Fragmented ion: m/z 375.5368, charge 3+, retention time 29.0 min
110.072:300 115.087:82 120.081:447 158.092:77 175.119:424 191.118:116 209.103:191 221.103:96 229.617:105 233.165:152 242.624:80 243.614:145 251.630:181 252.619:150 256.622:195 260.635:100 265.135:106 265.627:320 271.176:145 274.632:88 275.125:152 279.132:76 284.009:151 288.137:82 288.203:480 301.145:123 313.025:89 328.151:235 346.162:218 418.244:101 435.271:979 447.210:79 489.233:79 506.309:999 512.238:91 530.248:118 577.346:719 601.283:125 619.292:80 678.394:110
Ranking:
#1 AHHTTAAFIR, probability 99%
Molecular formula: C50H77N17O13; Monoisotopic mass: 1123.5887 Da; Bond coverage: 8 of 9; Protein match: 26S proteasome regulatory subunit 6B (PSMC4, P43686); Residues: 220-229; Organism: Homo sapiens; Observed mass: 1123.589 Da
Peaks accounted for:
- 175.119: y_1
- 288.203: y_2
- 435.271: y_3
- 506.309: y_4
- 577.346: y_5
- 678.394: y_6
- 209.103: b_2
- 346.162: b_3
- 447.210: b_4
- 274.632: b_5²⁺
- 619.292: b_6
- 158.092: y_1-NH3
- 271.176: y_2-NH3
- 418.244: y_3-NH3
- 328.151: b_3-H2O
- 530.248: b_5-H2O
- 265.627: b_5-H2O²⁺
- 601.283: b_6-H2O
- 301.145: b_6-H2O²⁺
- 275.125: internal HH
- 110.072: H immonium
- 120.081: F immonium

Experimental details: Taxon: Homo sapiens. For these spectra the fragmentation method was HCD.